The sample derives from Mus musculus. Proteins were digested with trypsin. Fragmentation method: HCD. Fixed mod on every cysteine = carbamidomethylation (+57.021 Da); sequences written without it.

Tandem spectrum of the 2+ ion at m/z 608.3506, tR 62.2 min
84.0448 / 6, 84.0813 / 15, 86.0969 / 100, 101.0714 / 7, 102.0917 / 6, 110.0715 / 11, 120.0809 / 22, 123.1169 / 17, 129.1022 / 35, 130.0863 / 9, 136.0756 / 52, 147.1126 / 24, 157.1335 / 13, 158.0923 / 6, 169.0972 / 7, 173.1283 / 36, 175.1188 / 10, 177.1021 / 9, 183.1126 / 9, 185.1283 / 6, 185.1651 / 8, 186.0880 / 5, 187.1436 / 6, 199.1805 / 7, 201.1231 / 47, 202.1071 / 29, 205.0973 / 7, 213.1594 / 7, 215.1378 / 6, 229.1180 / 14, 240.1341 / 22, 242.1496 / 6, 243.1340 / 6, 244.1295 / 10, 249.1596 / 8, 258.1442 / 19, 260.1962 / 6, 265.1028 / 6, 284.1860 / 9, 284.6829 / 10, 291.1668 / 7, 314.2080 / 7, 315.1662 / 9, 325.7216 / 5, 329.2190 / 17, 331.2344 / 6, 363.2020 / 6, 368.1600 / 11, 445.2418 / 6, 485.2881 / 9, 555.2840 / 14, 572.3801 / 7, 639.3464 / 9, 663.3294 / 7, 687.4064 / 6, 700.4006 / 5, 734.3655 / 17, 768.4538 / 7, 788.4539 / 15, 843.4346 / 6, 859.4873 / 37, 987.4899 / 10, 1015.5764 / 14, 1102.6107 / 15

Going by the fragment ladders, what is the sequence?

With m/z 608.3506 and charge 2+, the precursor has a neutral mass of 1214.687 Da.

Start at 19.018 (water plus a proton) and follow the y series from the C-terminus:
y1 147.1126: +128.0948 = K
y2 260.1962: +113.0836 = L/I
y3 331.2344: +71.0382 = A
y5 572.3801: +241.1457 = a gap that fits L/I + Q (order open)
y6 687.4064: +115.0263 = D
y7 788.4539: +101.0475 = T
y8 859.4873: +71.0334 = A
y? 1015.5764: +156.0891 = a gap that fits R, or G + V (order open)
y? 1102.6107: +87.0343 = S
Remaining mass between the last y ion and MH+: 113.08 = L/I

b series, read from the N-terminus, beginning at a proton (1.007):
b2 201.1231: +200.1158 = a gap that fits L/I + S, or T + V (order open)
b3 258.1442: +57.0211 = G

The complement of y 859.4873 lies 99.07 from b 258.1442: V

Putting the steps together: LSGVATD[241.1457 Da]ALK. This is not a full sequence. Leu and Ile weigh the same, so both are written L.

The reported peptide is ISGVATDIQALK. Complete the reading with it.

IQ weighs 241.143, for the gap of 241.1457.
Calculated mass 1214.687 Da; observed 1214.687 Da.

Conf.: 99%
Peak annotations:
84.0448 imm(Q-NH3)
84.0813 imm(K-NH3)
86.0969 imm(L/I)
101.0714 imm(Q)
129.1022 y1-H2O
130.0863 y1-NH3
147.1126 y1
157.1335 internal AL-CO
173.1283 a2
183.1126 b2-H2O
185.1283 internal AL
201.1231 b2
229.1180 internal DI
240.1341 b3-H2O
242.1496 internal IQ
244.1295 internal SGV
258.1442 b3
260.1962 y2
314.2080 y3-NH3
315.1662 internal SGVA
331.2344 y3
572.3801 y5
687.4064 y6
788.4539 y7
859.4873 y8
1015.5764 y10
1102.6107 y11